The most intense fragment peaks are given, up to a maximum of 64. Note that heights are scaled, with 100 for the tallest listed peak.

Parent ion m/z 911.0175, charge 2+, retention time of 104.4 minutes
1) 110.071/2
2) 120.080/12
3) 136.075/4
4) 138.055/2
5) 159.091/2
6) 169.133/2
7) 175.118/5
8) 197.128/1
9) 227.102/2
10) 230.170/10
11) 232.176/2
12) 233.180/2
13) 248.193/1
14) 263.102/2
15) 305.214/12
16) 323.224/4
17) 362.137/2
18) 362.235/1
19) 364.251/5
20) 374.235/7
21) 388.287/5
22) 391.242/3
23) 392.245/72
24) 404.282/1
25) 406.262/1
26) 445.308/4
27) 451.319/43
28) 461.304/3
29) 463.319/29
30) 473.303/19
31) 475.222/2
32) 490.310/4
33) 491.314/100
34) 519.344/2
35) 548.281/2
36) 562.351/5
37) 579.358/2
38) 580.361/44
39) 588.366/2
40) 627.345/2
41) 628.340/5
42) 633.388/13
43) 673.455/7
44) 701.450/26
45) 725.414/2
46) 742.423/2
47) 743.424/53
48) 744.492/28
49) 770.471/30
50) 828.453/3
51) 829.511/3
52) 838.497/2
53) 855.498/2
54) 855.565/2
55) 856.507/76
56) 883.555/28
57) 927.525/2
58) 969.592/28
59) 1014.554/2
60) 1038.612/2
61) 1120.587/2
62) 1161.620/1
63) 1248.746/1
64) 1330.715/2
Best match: [TMTpro]-SVPLC[Trioxidation]ILYEK[TMTpro]
Confidence: 0.90
Competing matches: none found
Modified residues: a TMTpro tag on the N-terminus, trioxidation on C5 and a TMTpro tag on K10
Formula: C70[13C]14H139N13[15N]4O24S
Theoretical neutral mass: 1820.0251 Da
Explained intensity: 72%
Observed mass: 1820.020 Da
Order not fixed by the main ion series: none
Annotated peaks: 136.075 is imm(Y), 169.133 is int. VP-CO, 197.128 is int. VP, 305.214 is whole tag, 362.137 is int. PLC[Trioxidation], 364.251 is a1, 392.245 is b1, 451.319 is y1, 463.319 is a2, 473.303 is b2-H2O, 475.222 is int. PLC[Trioxidation]I, 491.314 is b2, 562.351 is y2-H2O, 580.361 is y2, 588.366 is b3, 673.455 is a4, 701.450 is b4, 725.414 is y3-H2O, 743.424 is y3, 838.497 is y4-H2O, 856.507 is y4, 969.592 is y5, 1120.587 is y6, 1330.715 is y8

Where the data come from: Species of origin: Homo sapiens. Enzymatic digestion was performed using trypsin. How were the spectra acquired? On Orbitrap Exploris 480, using HCD.